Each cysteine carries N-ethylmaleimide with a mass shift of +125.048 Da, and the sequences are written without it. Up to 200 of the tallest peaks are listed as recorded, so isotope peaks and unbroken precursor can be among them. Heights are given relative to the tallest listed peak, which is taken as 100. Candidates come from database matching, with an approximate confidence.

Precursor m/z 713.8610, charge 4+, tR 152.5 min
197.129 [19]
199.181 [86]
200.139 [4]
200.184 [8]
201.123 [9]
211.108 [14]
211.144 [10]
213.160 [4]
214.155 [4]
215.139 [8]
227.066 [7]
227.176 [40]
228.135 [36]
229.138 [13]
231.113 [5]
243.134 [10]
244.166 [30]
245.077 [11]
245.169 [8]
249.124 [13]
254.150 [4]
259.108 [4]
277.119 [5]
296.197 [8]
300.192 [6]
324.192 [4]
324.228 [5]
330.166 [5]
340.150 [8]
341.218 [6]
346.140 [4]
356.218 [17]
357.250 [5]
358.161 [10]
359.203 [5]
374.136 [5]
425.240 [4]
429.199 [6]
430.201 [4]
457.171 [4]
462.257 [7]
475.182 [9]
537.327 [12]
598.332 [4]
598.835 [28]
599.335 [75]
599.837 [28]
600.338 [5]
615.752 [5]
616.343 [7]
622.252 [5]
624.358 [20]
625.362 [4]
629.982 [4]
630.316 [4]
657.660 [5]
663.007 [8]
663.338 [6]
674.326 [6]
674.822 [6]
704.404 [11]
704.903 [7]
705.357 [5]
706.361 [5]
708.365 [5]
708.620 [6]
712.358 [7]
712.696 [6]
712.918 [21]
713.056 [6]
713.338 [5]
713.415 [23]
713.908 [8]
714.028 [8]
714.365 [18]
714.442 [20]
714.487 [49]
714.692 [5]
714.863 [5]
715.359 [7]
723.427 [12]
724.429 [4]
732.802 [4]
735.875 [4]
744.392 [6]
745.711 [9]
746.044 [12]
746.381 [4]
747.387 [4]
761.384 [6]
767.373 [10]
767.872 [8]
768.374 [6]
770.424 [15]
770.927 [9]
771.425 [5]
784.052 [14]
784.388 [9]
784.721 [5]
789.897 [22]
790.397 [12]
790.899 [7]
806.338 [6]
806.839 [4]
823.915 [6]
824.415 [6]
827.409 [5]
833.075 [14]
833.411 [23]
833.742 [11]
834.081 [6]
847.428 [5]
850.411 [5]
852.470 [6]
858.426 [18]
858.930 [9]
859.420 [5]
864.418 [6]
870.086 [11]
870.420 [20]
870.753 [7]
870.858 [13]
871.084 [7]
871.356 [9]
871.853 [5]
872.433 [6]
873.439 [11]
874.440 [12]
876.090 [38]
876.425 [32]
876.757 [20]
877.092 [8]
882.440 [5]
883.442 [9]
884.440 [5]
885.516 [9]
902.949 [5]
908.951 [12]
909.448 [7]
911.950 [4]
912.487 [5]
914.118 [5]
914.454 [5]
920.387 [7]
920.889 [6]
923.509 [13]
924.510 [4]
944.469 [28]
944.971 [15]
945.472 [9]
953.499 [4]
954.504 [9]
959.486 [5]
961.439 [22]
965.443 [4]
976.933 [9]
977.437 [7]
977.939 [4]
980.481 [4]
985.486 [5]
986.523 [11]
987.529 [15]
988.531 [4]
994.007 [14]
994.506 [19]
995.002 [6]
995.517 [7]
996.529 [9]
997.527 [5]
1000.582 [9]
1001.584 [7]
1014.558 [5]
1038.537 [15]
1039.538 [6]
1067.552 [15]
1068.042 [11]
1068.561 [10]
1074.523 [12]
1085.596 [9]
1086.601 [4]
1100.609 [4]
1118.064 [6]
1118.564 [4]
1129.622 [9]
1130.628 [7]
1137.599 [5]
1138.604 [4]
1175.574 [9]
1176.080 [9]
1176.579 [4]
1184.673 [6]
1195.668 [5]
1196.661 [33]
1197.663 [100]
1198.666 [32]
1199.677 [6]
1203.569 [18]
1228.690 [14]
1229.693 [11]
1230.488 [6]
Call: LIEFDTFVATHGPGTEVDAEVSPHKR - 99%
Formula: C127H194N34O41
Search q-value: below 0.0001
Residues whose order the peaks leave open: T6-F7, T10-H11, P13-E16, P23-R26
Annotation: 199.181 (a2) | 200.184 (a2 iso1) | 227.176 (b2) | 330.166 (internal TEV) | 356.218 (b3) | 462.257 (y8 2+) | 537.327 (y4) | 624.358 (y5) | 625.362 (y5 iso1) | 629.982 (y18 3+) | 630.316 (y18 3+ iso1) | 663.007 (y19 3+) | 663.338 (y19 3+ iso1) | 723.427 (y6) | 724.429 (y6 iso1) | 745.711 (y21 3+) | 746.044 (y21 3+ iso1) | 746.381 (y21 3+ iso2) | 761.384 (y14 2+) | 784.052 (y22 3+) | 784.388 (y22 3+ iso1) | 784.721 (y22 3+ iso2) | 789.897 (y15 2+) | 790.397 (y15 2+ iso1) | 790.899 (y15 2+ iso2) | 833.075 (y23 3+) | 833.411 (y23 3+ iso1) | 833.742 (y23 3+ iso2) | 834.081 (y23 3+ iso3) | 852.470 (y7) | 858.426 (b16 2+) | 858.930 (b16 2+ iso1) | 876.090 (y24 3+) | 876.425 (y24 3+ iso1) | 876.757 (y24 3+ iso2) | 877.092 (y24 3+ iso3) | 908.951 (y17 2+) | 909.448 (y17 2+ iso1) | 923.509 (y8) | 924.510 (y8 iso1) | 944.469 (y18 2+) | 944.971 (y18 2+ iso1) | 945.472 (y18 2+ iso2) | 985.486 (y19-NH3 2+) | 994.007 (y19 2+) | 994.506 (y19 2+ iso1) | 995.002 (y19 2+ iso2) | 1038.537 (y9) | 1039.538 (y9 iso1) | 1118.064 (y21 2+) | 1118.564 (y21 2+ iso1) | 1175.574 (y22 2+) | 1176.080 (y22 2+ iso1) | 1176.579 (y22 2+ iso2)

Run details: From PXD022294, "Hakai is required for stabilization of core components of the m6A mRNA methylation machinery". Organism of origin: Drosophila melanogaster. Recorded for this sample: strain: S2R+; material: cells; genotype: control knockdown (lacZ dsRNA). Cleavage enzyme: trypsin. Acquired on Q Exactive Plus with HCD.